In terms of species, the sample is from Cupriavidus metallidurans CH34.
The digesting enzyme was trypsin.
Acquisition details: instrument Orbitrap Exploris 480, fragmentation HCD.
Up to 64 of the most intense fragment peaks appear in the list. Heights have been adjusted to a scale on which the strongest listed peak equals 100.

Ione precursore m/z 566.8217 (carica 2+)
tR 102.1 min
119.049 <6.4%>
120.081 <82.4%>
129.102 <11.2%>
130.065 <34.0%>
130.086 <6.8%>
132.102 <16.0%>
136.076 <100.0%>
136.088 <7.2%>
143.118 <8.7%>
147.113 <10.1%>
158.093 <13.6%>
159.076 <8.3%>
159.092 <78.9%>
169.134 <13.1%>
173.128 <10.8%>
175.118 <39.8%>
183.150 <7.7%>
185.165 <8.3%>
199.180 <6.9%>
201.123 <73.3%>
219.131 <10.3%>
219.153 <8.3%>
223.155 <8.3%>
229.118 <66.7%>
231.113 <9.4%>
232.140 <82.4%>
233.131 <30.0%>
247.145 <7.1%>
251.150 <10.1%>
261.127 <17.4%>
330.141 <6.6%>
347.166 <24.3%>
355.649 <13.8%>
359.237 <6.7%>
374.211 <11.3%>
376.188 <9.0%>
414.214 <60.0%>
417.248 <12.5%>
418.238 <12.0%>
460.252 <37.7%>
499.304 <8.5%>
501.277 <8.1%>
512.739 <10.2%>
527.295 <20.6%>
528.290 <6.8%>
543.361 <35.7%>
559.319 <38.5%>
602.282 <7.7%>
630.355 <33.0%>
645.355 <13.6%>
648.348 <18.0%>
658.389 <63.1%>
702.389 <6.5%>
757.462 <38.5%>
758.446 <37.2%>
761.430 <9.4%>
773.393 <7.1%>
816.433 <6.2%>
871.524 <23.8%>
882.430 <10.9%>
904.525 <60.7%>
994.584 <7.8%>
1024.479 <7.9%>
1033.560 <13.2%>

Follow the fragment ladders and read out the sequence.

Since the precursor at m/z 566.8217 has charge 2+, its neutral mass is 1131.629 Da.

From a start of water plus a proton (19.018), the y ions read from the C-terminal end:
y1 175.118: +156.100 = R
y3 359.237: +184.119 = a gap that may be A + L/I (this step gives no order)
y5 543.361: +184.124 = a gap that may be A + L/I (this step gives no order)
y6 658.389: +115.028 = D
y7 757.462: +99.073 = V
y8 904.525: +147.063 = F
y9 1033.560: +129.035 = E
Mass difference, last y ion to MH+: 99.08 = V

b series | from N-terminus | start H+ (1.007):
b2 229.118: +228.111 = a gap that may be D + L/I, or E + V, or M + P (this step gives no order)
b3 376.188: +147.070 = F

From these steps alone: VEFVD{184.124}{184.119}R.

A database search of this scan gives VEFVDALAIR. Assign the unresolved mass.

AL weighs 184.121, for the gap of 184.124.
AI weighs 184.121, for the gap of 184.119.
The peptide's calculated mass is 1131.629 Da.

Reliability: high
Labelled peaks: 175.118 -> y1, 359.237 -> y3, 543.361 -> y5, 658.389 -> y6, 757.462 -> y7, 904.525 -> y8, 1033.560 -> y9, 229.118 -> b2, 376.188 -> b3, 158.093 -> y1-17, 201.123 -> a2, 120.081 -> immonium F